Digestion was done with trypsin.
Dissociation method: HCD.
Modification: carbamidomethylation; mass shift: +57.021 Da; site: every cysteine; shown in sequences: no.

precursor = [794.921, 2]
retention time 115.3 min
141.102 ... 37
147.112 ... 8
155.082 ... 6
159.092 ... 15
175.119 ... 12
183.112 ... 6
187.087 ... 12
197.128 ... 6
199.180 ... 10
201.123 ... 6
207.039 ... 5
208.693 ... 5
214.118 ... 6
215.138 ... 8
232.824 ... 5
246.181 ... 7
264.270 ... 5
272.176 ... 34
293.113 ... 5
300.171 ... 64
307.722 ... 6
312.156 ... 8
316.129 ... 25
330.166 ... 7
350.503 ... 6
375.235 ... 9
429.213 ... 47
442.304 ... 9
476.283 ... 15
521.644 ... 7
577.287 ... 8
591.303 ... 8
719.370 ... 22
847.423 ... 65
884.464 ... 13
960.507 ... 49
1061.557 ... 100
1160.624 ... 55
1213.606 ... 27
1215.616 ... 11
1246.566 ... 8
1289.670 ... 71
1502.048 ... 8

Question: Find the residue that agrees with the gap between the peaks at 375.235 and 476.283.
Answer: Gap of 101.048 observed, consistent with residue mass 101.048 for threonine (T).

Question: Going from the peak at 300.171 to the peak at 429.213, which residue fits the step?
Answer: The gap equals 129.042 and corresponds to glutamate (E), which has a residue mass of 129.043.

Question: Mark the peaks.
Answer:
ion	m/z
immonium W	159.092
y1	175.119
internal VT-H2O	183.112
internal TI-H2O	197.128
internal VT	201.123
internal TI	215.138
a2	272.176
b2	300.171
internal EVT-H2O	312.156
internal WE	316.129
internal EVT	330.166
y3	375.235
b3	429.213
y4	476.283
y5	591.303
y6	719.370
y7	847.423
y8	960.507
y9	1061.557
y10	1160.624
y11	1289.670

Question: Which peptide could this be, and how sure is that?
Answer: LWEVTIQQDTSLR (99%)

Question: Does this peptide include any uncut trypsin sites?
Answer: It has none.

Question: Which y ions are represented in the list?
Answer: y1, y3, y4, y5, y6, y7, y8, y9, y10 and y11.

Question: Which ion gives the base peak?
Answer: The annotation at m/z 1061.557 is y9, which stands for the last 9 residues (TIQQDTSLR), charge 1+.